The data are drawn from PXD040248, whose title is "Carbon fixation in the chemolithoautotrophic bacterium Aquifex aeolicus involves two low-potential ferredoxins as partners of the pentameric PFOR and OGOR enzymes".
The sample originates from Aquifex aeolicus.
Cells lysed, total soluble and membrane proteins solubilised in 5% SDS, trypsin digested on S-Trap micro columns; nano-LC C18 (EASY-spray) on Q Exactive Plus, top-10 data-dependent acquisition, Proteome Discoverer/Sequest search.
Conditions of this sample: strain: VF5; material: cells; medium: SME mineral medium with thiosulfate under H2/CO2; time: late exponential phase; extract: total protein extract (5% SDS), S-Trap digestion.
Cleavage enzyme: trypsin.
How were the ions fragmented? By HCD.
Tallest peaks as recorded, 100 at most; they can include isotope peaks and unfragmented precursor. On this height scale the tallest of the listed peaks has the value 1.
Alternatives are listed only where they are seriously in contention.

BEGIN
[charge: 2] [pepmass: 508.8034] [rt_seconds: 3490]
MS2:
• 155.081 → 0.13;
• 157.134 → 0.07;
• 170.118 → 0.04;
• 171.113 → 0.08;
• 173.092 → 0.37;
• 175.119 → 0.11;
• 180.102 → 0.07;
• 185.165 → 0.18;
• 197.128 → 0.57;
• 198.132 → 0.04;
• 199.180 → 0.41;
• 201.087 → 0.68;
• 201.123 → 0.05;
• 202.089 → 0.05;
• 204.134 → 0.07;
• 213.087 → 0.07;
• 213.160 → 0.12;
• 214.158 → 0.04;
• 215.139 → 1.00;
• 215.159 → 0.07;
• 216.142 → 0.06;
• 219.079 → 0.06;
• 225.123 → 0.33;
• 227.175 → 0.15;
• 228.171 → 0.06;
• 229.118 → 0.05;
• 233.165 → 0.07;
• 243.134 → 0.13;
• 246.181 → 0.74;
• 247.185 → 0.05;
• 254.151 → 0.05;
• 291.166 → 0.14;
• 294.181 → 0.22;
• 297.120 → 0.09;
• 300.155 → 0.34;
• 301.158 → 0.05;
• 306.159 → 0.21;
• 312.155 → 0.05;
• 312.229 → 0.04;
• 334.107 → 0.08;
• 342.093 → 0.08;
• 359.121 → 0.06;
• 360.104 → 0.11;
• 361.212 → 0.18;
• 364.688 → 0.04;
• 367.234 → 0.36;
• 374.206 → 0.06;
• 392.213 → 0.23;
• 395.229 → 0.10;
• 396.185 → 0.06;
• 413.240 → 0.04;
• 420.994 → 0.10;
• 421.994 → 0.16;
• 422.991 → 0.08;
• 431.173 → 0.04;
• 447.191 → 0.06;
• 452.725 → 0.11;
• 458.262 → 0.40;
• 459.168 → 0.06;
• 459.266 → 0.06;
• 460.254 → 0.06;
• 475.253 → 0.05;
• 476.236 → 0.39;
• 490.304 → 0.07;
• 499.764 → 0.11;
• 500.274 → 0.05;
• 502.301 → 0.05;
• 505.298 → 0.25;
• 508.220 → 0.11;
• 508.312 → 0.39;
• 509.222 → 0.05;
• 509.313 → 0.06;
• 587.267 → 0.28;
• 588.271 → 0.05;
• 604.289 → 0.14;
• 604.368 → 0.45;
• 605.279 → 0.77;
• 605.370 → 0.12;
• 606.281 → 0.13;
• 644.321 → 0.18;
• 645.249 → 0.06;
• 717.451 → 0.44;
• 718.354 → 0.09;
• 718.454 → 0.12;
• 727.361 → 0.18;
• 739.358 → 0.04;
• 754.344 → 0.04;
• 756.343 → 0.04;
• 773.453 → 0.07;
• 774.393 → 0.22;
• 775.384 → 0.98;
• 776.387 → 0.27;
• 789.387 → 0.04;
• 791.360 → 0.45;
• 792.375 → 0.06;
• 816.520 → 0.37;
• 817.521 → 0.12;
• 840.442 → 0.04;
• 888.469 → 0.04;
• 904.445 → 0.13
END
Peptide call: AEVIVITSGK
Probability correct: 99%
PTMs: none; Intensity explained: 24%; Protein: Septum site-determining protein MinD (minD2, O67033); Residues: 2-11; Species: Aquifex aeolicus; Stretches of unproven order: A1-E2, G9-K10
Assigned peaks:
ion	m/z
y2	204.134
y3	291.166
y4	392.213
y5	505.298
y6	604.368
y7	717.451
y8	816.520
b2	201.087
b3	300.155
b4	413.240
y4-H2O	374.206
b4-H2O	395.229
a2	173.092
internal VIV	312.229
b2 isotope	202.089
b3 isotope	301.158
y6 isotope	605.370
y7 isotope	718.454
y8 isotope	817.521